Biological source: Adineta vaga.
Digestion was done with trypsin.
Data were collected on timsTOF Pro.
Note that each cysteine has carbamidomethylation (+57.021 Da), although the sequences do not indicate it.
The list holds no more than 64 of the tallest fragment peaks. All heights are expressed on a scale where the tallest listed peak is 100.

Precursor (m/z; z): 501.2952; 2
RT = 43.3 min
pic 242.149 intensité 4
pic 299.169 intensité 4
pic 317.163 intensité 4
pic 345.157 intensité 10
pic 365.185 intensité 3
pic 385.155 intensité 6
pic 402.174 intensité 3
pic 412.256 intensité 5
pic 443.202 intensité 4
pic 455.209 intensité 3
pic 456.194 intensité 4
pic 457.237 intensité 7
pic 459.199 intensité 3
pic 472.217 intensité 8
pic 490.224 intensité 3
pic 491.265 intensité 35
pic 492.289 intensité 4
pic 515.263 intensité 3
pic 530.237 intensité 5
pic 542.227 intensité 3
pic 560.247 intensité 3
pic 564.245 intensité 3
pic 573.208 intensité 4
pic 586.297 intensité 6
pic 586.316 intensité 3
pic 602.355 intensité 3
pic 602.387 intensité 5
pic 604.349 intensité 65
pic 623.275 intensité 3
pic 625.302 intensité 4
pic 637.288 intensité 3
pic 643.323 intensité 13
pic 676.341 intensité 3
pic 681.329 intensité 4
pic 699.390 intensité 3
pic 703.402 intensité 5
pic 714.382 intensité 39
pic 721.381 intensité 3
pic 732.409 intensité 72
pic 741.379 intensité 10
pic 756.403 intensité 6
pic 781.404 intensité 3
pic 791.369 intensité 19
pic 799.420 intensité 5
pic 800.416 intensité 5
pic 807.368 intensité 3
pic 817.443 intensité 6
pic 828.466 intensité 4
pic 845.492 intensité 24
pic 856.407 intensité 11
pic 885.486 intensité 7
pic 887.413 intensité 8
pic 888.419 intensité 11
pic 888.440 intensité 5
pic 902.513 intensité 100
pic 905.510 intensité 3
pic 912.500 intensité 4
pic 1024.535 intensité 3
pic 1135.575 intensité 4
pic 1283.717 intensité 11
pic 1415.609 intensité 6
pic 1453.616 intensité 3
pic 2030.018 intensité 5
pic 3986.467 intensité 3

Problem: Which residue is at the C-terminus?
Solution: That is lysine (K).

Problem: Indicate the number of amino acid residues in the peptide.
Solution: A total of 9 residues.

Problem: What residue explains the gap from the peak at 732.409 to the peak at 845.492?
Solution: The gap is 113.083, which matches leucine or isoleucine (L/I), residue mass 113.084.

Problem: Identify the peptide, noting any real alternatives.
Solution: VGLQICAIK
Confidence: 0.99

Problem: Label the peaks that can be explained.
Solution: y4+ = 491.265; y5+ = 604.349; y6+ = 732.409; y7+ = 845.492; y8+ = 902.513; y7-NH3+ = 828.466; y8-NH3+ = 885.486; precursor-H2O++ = 492.289; int(LQ) = 242.149; int(GLQ) = 299.169; int(ICA) = 345.157; int(GLQI) = 412.256; int(LQIC) = 515.263